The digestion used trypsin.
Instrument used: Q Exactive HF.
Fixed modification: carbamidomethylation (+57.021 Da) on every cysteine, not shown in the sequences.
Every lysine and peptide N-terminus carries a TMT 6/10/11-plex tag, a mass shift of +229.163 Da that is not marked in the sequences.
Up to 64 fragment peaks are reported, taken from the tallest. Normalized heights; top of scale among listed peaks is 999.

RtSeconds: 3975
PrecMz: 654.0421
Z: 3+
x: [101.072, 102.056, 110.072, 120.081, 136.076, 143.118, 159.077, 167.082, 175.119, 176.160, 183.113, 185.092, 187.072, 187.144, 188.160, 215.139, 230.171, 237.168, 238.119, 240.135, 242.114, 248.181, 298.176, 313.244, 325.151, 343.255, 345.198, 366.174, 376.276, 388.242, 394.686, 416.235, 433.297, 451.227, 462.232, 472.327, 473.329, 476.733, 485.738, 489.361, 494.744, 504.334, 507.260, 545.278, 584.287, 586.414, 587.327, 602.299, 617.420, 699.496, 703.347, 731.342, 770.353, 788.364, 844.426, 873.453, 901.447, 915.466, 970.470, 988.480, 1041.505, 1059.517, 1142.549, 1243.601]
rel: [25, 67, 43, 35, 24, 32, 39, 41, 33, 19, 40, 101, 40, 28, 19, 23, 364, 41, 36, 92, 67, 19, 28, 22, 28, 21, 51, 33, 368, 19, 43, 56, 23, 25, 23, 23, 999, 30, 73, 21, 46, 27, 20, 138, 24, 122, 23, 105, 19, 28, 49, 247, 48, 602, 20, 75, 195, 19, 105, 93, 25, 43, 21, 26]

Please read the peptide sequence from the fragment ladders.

Precursor m/z 654.0421 at 3+ works out to 1959.104 Da neutral mass.

Reading the y ions from the C-terminus, with water plus a proton (19.018) as the start:
y1 376.276: +357.258 = K(+229.16)
y2 473.329: +97.053 = P
y3 586.414: +113.085 = L/I
y4 699.496: +113.082 = L/I
From: last y ion; to: whole peptide (MH+); difference: 1260.62 = a stretch of undetermined residues

b-ion series, N-terminus onward, starting at 1.007 (a proton):
b1 345.198: +344.191 = D with the terminal +229.16
b2 416.235: +71.037 = A
b3 545.278: +129.043 = E
b4 602.299: +57.021 = G
b5 731.342: +129.043 = E
b6 788.364: +57.022 = G
b7 901.447: +113.083 = L/I
b8 988.480: +87.033 = S
b9 1059.517: +71.037 = A

Given the precursor mass, the b ion at 1059.517 and the y ion at 699.496 break bonds that are 202.11 apart: maybe T + T

These singly charged ions give only part of the sequence: DAEGEGLSA(202.11 Da)LLPK. Mass does not tell L from I, so L stands for either.

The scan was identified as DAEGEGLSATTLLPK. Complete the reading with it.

202.11 Da is TT, whose residues add up to 202.095.
Total: 1959.093 Da calculated, 1959.104 Da from the precursor.

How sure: 0.99
Peak annotations: E immonium at 102.056; int SA at 159.077; int EG at 187.072; int TL-CO at 187.144; int TL at 215.139; tag ion at 230.171; y2++ at 237.168; b1 at 345.198; y1 at 376.276; a2 at 388.242; b2 at 416.235; y2 at 473.329; b3 at 545.278; b4-H2O at 584.287; y3 at 586.414; b4 at 602.299; y4 at 699.496; a5 at 703.347; b5 at 731.342; b6-H2O at 770.353; b6 at 788.364; a7 at 873.453; b7 at 901.447; b8-H2O at 970.470; b8 at 988.480; b9-H2O at 1041.505; b9 at 1059.517; b10-H2O at 1142.549; b11-H2O at 1243.601